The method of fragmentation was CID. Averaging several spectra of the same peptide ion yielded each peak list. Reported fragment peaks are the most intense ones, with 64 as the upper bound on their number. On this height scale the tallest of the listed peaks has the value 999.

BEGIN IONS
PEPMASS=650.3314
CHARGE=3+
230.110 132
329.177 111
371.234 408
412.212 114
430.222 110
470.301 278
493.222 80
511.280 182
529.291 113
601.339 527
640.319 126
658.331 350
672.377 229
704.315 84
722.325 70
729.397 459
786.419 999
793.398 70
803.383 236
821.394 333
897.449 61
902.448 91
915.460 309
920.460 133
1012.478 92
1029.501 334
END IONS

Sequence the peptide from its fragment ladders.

The precursor sits at m/z 650.3314 with charge 3+, so the neutral mass is 1947.972 Da.

From the C-terminus, the y series, with water plus one proton (19.018) as its origin:
y? 371.234: +352.216 = unidentified residues
y? 470.301: +99.067 = V
y? 601.339: +131.038 = M
y? 672.377: +71.038 = A
y? 729.397: +57.020 = G
y? 786.419: +57.022 = G
y? 915.460: +129.041 = E
y? 1029.501: +114.041 = N
Between the last y ion and the whole peptide (MH+): 919.48 = unidentified residues

Beginning at a proton (1.007), read the b ions from the N-terminus:
b2 230.110: +229.103 = a gap (could be Q + T, in either order)
b3 329.177: +99.067 = V
b4 430.222: +101.045 = T
b5 529.291: +99.069 = V
b6 658.331: +129.040 = E
b7 821.394: +163.063 = Y
b8 920.460: +99.066 = V

The steps fix (229.103 Da)VTVEYVNEGGAMV(352.216 Da), where a mass stands for residues that they leave open.

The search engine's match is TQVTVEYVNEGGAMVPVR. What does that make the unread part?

229.103 Da is TQ, whose residues add up to 229.106.
352.216 Da is PVR, whose residues add up to 352.222.
The peptide's calculated mass is 1947.972 Da.

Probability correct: 99%
Fragment matches:
b2 230.110
b3 329.177
y3 371.234
b4-H2O 412.212
b4 430.222
y4 470.301
internal TVEY 493.222
b5-H2O 511.280
b5 529.291
y5 601.339
b6-H2O 640.319
b6 658.331
y6 672.377
y7 729.397
y8 786.419
a7 793.398
b7-H2O 803.383
b7 821.394
y9-H2O 897.449
b8-H2O 902.448
y9 915.460
b8 920.460
y10-NH3 1012.478
y10 1029.501